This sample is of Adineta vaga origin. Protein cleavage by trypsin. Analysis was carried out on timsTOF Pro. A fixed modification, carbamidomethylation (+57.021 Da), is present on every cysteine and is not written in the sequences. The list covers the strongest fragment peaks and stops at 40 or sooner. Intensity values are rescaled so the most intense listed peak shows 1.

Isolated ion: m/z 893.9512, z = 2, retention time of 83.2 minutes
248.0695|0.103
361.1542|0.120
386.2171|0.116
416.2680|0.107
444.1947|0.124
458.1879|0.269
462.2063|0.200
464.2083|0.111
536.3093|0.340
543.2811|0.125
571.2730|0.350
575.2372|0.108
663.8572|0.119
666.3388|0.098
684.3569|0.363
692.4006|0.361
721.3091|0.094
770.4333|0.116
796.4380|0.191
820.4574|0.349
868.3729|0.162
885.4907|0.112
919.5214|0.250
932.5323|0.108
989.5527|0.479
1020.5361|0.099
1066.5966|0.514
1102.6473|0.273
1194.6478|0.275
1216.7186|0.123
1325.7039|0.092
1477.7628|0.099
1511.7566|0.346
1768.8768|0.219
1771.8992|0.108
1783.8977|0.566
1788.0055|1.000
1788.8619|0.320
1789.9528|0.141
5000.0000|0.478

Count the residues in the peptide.
Residues: 15.

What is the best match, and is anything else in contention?
1. SCLTMQFVQGVFLEK: high, 99%

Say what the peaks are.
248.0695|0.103 [b2]
361.1542|0.120 [b3]
386.2171|0.116 [?]
416.2680|0.107 [?]
444.1947|0.124 [b4-18]
458.1879|0.269 [?]
462.2063|0.200 [b4]
464.2083|0.111 [?]
536.3093|0.340 [y4]
543.2811|0.125 [?]
571.2730|0.350 [?]
575.2372|0.108 [b5-18]
663.8572|0.119 [?]
666.3388|0.098 [?]
684.3569|0.363 [?]
692.4006|0.361 [y6]
721.3091|0.094 [b6]
770.4333|0.116 [?]
796.4380|0.191 [?]
820.4574|0.349 [y7]
868.3729|0.162 [b7]
885.4907|0.112 [?]
919.5214|0.250 [y8]
932.5323|0.108 [?]
989.5527|0.479 [?]
1020.5361|0.099 [?]
1066.5966|0.514 [y9]
1102.6473|0.273 [?]
1194.6478|0.275 [y10]
1216.7186|0.123 [?]
1325.7039|0.092 [y11]
1477.7628|0.099 [?]
1511.7566|0.346 [b13]
1768.8768|0.219 [?]
1771.8992|0.108 [?]
1783.8977|0.566 [?]
1788.0055|1.000 [?]
1788.8619|0.320 [?]
1789.9528|0.141 [?]
5000.0000|0.478 [?]